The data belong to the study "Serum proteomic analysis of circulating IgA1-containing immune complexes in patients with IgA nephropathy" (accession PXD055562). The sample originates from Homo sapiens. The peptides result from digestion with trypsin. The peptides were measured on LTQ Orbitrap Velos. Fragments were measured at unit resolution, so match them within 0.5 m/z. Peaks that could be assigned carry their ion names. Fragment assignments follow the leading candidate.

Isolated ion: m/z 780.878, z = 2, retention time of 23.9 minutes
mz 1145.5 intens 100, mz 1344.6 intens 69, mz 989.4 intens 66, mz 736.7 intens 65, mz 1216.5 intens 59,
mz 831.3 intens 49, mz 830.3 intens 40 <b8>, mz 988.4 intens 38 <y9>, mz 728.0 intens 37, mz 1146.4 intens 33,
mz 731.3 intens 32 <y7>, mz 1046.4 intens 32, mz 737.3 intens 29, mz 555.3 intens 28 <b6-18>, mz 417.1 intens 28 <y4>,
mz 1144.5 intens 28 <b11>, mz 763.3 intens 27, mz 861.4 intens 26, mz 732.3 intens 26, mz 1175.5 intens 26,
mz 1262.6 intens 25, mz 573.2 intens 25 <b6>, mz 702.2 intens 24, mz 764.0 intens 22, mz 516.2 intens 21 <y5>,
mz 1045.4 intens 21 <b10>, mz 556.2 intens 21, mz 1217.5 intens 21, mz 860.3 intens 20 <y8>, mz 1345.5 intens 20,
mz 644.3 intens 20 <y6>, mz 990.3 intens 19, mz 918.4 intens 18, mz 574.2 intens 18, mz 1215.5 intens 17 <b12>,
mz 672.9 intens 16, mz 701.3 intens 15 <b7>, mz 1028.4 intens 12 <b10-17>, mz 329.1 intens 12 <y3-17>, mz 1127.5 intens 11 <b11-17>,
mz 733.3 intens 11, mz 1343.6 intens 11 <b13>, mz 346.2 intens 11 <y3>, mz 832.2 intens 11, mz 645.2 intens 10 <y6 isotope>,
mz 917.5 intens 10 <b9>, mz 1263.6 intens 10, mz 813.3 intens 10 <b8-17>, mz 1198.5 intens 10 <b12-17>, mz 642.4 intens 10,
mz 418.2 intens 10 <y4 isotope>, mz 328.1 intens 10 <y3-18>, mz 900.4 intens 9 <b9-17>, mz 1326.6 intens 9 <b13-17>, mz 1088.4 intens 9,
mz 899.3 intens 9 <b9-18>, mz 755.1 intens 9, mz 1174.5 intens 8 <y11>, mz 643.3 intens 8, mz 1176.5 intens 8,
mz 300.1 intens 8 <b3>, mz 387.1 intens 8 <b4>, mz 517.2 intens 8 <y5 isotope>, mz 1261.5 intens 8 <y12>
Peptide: DALSSVQESQVAQQA
ID confidence: 99%
PTMs: none
Theoretical neutral mass: 1559.7427 Da
Backbone bonds with an ion: 10 of 14
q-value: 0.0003
From protein: Apolipoprotein C-III (APOC3, P02656)
Position in protein: 45-59
Protein's organism: Homo sapiens
Observed mass: 1559.741 Da
Specificity: one end was not made by the enzyme
Residues the ladder does not order: D1-L3, S5-V6, Q14-A15